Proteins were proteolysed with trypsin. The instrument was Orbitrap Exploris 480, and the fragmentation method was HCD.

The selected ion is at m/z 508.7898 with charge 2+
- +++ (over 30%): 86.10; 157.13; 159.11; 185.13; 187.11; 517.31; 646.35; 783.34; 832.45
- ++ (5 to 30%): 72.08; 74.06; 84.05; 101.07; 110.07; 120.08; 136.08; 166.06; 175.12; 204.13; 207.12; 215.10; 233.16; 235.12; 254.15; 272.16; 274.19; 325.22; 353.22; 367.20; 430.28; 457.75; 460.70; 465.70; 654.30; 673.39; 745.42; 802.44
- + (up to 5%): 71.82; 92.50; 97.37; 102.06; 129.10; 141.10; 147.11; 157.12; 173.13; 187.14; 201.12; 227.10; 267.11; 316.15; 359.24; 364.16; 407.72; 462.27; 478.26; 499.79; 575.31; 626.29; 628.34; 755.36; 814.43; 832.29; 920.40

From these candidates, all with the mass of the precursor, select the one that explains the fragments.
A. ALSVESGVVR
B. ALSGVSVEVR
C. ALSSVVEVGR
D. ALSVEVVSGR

Pick A, ALSVESGVVR.

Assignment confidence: 0.99
What each peak is: 72.08 = Imm-V; 84.05 = Imm-E-H2O; 86.10 = Imm-L/I; 102.06 = Imm-E; 157.13 = a2; 159.11 = internal SV-CO; 173.13 = internal LS-CO; 175.12 = y1; 185.13 = b2; 187.11 = internal SV; 201.12 = internal LS; 254.15 = b3-H2O; 272.16 = b3; 274.19 = y2; 316.15 = internal SVE; 353.22 = b4-H2O; 407.72 = y8-H2O^2; 430.28 = y4; 499.79 = precursor-H2O^2; 517.31 = y5; 628.34 = y6-H2O; 646.35 = y6; 745.42 = y7; 832.45 = y8